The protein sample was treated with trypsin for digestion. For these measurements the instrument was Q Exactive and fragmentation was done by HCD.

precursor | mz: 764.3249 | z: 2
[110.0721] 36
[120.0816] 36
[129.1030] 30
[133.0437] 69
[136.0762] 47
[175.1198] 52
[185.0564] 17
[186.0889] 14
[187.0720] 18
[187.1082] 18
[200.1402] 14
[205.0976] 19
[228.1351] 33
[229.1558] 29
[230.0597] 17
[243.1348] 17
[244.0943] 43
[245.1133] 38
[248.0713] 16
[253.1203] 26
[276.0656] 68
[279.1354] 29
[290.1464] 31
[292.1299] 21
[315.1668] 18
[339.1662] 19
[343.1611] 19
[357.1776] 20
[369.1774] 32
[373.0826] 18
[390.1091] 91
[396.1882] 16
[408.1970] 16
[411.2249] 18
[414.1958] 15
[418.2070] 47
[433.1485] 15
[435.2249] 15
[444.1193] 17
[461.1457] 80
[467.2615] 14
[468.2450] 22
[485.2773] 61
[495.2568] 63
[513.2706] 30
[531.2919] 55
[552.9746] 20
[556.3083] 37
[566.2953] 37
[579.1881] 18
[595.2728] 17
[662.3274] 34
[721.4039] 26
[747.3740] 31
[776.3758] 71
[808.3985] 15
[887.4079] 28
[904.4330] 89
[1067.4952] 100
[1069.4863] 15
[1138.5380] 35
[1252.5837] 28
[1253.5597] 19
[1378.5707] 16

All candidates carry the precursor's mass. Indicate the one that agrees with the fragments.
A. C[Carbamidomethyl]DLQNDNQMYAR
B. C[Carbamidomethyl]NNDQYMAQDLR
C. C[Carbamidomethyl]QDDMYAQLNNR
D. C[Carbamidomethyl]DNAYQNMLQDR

The peptide is C[Carbamidomethyl]DNAYQNMLQDR (D).

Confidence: 99%
Ion assignments: y1 175.1198, y2 290.1464, y3 418.2070, y4 531.2919, y5 662.3274, y6 776.3758, y7 904.4330, y8 1067.4952, y9 1138.5380, y10 1252.5837, b2 276.0656, b3 390.1091, b4 461.1457, y7-NH3 887.4079, b3-NH3 373.0826, b4-NH3 444.1193, a1 133.0437, a2 248.0713, a4 433.1485, internal NA 186.0889, internal QD 244.0943, internal YQ 292.1299, internal LQD 357.1776, imm. Y 136.0762